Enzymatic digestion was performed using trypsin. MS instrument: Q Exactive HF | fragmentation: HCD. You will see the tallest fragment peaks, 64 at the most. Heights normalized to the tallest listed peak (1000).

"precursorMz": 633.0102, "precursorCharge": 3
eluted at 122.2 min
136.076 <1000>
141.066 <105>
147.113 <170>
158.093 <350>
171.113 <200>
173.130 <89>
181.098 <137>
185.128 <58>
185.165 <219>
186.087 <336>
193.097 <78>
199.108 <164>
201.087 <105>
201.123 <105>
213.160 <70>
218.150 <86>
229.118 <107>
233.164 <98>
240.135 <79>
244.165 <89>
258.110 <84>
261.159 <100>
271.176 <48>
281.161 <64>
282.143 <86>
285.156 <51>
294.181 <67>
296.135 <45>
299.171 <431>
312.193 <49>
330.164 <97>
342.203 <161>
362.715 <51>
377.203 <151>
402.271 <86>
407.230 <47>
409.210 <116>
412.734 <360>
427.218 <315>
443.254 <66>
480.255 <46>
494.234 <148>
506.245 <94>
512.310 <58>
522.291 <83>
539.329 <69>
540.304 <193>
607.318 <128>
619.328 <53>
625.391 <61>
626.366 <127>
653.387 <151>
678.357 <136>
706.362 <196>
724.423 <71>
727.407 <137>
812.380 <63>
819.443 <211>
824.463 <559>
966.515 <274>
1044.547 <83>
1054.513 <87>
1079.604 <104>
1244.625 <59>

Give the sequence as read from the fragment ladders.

Neutral mass 1896.009 Da (precursor m/z 633.0102, 3+).

Take water plus a proton (19.018) as the start and read the y series from the C-terminus:
y1 147.113: +128.095 = K
y2 218.150: +71.037 = A
y4 402.271: +184.121 = maybe A + L/I; order not shown
y5 539.329: +137.058 = H
y6 626.366: +87.037 = S
y7 727.407: +101.041 = T
y8 824.463: +97.056 = P
y10 1044.547: +220.084 = maybe G + Y; order not shown
y12 1244.625: +200.078 = maybe A + E; order not shown
Remaining mass between the last y ion and MH+: 652.39 = a gap that this step does not resolve

The b ladder begins at 1.007 (a proton) and is read from the N-terminus:
b2 199.108: +198.101 = maybe P + T; order not shown
b3 312.193: +113.085 = L/I
b4 427.218: +115.025 = D
b5 540.304: +113.086 = L/I
b6 653.387: +113.083 = L/I
b7 724.423: +71.036 = A

The complement of y 1044.547 lies 129.05 from b 724.423: E

That gives <gap 198.101>LDLLAE<gap 220.084>PTSH<gap 184.121>AK; these steps do not settle the rest. L stands for leucine or isoleucine, which have the same mass.

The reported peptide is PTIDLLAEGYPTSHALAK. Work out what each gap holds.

PT accounts for the 198.101 gap (calc. 198.100).
GY accounts for the 220.084 gap (calc. 220.085).
AL accounts for the 184.121 gap (calc. 184.121).
Whole peptide: calculated 1895.999 Da, measured 1896.009.

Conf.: 0.99
Explained peaks:
mz,ion
136.076,imm. Y
147.113,y1+
171.113,a2+
181.098,b2-H2O+
185.128,internal LA
199.108,b2+
201.087,internal AE
201.123,y2-NH3+
218.150,y2+
229.118,internal ID
258.110,internal AEG
294.181,b3-H2O+
296.135,internal SHA
312.193,b3+
330.164,internal TID
342.203,internal IDL
402.271,y4+
409.210,b4-H2O+
412.734,y8++
427.218,b4+
494.234,internal PTSHA
512.310,a5+
522.291,b5-H2O+
539.329,y5+
540.304,b5+
607.318,internal PTSHAL
625.391,a6+
626.366,y6+
653.387,b6+
724.423,b7+
727.407,y7+
824.463,y8+
1044.547,y10+
1244.625,y12+